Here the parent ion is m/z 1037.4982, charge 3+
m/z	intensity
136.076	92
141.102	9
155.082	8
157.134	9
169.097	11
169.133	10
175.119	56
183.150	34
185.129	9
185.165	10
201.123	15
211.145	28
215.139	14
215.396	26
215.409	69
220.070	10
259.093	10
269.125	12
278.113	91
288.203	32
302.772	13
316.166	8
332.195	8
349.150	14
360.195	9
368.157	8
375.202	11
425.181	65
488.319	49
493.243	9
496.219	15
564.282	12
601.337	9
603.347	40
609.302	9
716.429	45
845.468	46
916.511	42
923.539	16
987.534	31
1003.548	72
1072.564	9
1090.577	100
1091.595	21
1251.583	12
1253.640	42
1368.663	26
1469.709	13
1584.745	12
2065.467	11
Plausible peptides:
* YNFIAPLYGTGAGSNDTDYSSAELDSLLR | 98%
Monoisotopic mass: 3109.4516 Da
Matched intensity: 74%
Bonds covered: 16 of 28
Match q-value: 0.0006
Measured neutral mass: 3109.473 Da
Residues the ladder does not order: Y1-N2, I4-A5, P6-N15, S26-L27
Marked peaks:
y(1) +R: 175.119
y(2) +L: 288.203
y(4) +SL: 488.319
y(5) +D: 603.347
y(6) +L: 716.429
y(7) +E: 845.468
y(8) +A: 916.511
y(9) +S: 1003.548
y(10) +S: 1090.577
y(11) +Y: 1253.640
y(12) +D: 1368.663
y(13) +T: 1469.709
y(14) +D: 1584.745
y(24)(2+): 1251.583
b(2) +YN: 278.113
b(3) +F: 425.181
b(5) +IA: 609.302
y(10)-H2O: 1072.564
internal AP-CO: 141.102
internal IA-CO: 157.134
internal AP: 169.097
internal PL-CO: 183.150
internal IA: 185.129
internal SL: 201.123
internal PL: 211.145
internal FIA: 332.195
internal NFI: 375.202
Y immonium: 136.076

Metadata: Ancient dental calculus from individuals at archaeological sites in the Eastern Eurasian steppe was analysed by shotgun proteomics to detect dietary milk proteins. The aim was to date the onset of ruminant and horse dairying across about 5000 years. Sample details: organism: Homo sapiens (ancient); material: dental calculus; extract: demineralized, SP3 protein extraction. Protease: trypsin. Run on Q Exactive.